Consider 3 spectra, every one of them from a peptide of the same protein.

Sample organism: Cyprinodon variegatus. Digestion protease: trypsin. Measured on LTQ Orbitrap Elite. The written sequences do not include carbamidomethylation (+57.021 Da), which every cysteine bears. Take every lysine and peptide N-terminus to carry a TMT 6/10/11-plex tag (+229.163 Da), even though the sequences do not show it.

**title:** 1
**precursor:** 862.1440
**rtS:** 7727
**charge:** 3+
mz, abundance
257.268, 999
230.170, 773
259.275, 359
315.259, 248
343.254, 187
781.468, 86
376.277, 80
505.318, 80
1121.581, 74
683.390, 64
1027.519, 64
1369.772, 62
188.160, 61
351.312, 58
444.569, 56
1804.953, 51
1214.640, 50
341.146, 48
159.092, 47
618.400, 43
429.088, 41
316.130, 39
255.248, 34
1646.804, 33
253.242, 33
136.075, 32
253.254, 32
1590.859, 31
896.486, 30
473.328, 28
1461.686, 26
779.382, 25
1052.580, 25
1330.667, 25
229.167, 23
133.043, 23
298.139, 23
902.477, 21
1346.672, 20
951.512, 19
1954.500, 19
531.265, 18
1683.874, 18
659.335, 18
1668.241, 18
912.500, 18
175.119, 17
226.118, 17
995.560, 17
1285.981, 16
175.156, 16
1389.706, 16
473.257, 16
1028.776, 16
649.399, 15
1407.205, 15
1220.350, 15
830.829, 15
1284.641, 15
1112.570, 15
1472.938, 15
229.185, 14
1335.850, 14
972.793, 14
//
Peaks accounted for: y1 +K = 376.277, y2 +E = 505.318, y3 +I = 618.400, y4 +Y = 781.468, y5 +D = 896.486, y6 +V = 995.560, y7 +G = 1052.580, y9 +DY = 1330.667, y12++ +VKD = 951.512, y15++ +PQD = 1121.581, b1 +L = 343.254, b4 +PQD = 683.390, b8 = 1369.772, b12++ = 902.477, y15-H2O++ = 1112.570, a1 = 315.259, PQD internal = 341.146, PQDVKD internal = 912.500, immonium Y = 136.075, tag ion = 230.170
Candidate sequences:
  LPQDVKDDYGVDYIEK - 99%

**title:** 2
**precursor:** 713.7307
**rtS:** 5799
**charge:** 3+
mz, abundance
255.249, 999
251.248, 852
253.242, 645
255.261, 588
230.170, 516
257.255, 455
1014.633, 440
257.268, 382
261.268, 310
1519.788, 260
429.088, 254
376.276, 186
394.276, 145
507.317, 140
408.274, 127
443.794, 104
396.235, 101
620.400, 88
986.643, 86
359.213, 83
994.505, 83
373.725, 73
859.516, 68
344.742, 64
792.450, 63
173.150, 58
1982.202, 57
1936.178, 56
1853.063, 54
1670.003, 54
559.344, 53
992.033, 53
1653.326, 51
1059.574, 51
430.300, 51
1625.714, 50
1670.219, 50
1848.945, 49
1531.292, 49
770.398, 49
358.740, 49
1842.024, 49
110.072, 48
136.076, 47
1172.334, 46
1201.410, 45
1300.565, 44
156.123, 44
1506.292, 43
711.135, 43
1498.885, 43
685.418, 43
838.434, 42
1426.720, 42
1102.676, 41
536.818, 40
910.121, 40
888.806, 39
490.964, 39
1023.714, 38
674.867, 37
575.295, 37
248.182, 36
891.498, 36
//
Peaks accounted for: y1 +K = 376.276, y2 +M = 507.317, y3 +L = 620.400, y5 +GD = 792.450, y7 +SD = 994.505, b1 +E = 359.213, b2++ +K = 358.740, b3++ +V = 408.274, b4++ +A = 443.794, b5 +Q = 1014.633, b10 = 1519.788, a5 = 986.643, tag ion = 230.170
Candidate sequences:
  EKVAQMSDGDLMK - 99%

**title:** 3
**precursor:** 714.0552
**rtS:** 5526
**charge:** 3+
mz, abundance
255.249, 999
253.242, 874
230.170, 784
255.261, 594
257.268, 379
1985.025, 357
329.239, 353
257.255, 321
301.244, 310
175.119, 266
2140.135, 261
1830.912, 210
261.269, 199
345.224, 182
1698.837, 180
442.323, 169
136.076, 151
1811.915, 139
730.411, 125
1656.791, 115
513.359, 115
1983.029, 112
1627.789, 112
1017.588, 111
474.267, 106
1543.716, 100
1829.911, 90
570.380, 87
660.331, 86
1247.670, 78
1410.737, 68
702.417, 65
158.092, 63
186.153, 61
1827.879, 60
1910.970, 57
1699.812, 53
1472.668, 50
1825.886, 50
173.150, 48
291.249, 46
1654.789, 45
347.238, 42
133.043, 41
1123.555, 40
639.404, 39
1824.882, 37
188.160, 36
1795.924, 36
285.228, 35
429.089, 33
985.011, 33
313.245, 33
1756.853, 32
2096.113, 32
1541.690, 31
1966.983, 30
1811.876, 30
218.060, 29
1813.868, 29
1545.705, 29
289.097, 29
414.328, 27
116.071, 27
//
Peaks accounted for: y1 +R = 175.119, y3 +GL = 345.224, y4 +E = 474.267, y6 +GE = 660.331, y7 +K = 1017.588, y9 +TE = 1247.670, y10 +Y = 1410.737, y12 +GC = 1627.789, y13 +A = 1698.837, y14 +I = 1811.915, b1 +V = 329.239, b2 +I = 442.323, b3 +A = 513.359, b4 +G = 570.380, b5 +C = 730.411, b8 +YTE = 1123.555, b12 = 1795.924, y1-NH3 = 158.092, a1 = 301.244, a2 = 414.328, a5 = 702.417, prec = 2140.135, AGC internal = 289.097, immonium C(cam) = 133.043, immonium Y = 136.076, tag ion = 230.170
Candidate sequences:
  VIAGCYTEKGEEGLR - 99%

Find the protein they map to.
Retinol dehydrogenase 7-like (A0A3Q2CP54).

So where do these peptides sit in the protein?
VIAGCYTEKGEEGLR (56-70), LPQDVKDDYGVDYIEK (230-245), EKVAQMSDGDLMK (252-264).

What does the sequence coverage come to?
14%, that is 44 of 319 residues.